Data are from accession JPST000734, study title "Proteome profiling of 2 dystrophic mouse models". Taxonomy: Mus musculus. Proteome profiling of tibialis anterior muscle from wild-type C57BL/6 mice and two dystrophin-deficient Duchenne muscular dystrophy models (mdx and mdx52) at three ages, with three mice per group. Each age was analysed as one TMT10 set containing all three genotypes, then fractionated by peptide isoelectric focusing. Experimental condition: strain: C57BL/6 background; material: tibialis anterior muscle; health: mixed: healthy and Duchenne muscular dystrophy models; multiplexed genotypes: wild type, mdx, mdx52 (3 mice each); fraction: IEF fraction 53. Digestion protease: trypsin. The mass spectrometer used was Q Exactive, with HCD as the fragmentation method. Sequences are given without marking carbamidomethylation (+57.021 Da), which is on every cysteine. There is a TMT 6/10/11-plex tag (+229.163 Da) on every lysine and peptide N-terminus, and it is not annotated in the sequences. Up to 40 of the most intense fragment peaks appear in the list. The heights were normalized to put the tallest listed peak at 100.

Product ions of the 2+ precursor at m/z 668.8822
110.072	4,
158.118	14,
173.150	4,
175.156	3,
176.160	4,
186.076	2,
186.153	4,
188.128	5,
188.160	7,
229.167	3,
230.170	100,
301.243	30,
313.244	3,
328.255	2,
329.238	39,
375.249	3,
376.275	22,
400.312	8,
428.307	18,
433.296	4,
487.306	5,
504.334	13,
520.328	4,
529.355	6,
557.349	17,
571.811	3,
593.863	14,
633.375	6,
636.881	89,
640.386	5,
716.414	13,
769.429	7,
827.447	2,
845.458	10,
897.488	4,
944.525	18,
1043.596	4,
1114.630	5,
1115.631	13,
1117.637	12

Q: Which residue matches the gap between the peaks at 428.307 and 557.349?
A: The gap is 129.042, which matches glutamate (E), residue mass 129.043.

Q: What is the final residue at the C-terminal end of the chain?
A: Lysine (K)

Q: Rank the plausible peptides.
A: {"VVEM(+15.99)EQK": 0.99}

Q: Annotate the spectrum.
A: 230.170 cleaved tag, 301.243 a1, 329.238 b1, 376.275 y1, 400.312 a2, 428.307 b2, 487.306 y2-NH3, 504.334 y2, 529.355 a3, 557.349 b3, 633.375 y3, 636.881 precursor-CH4SO(2+), 640.386 b4-CH4SO, 716.414 y4-CH4SO, 769.429 b5-CH4SO, 845.458 y5-CH4SO, 897.488 b6-CH4SO, 944.525 y6-CH4SO

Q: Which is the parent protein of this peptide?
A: Nebulin (Neb, A0A571BF58), residues 7332 to 7338 (not unique: other genes encoding it, 1).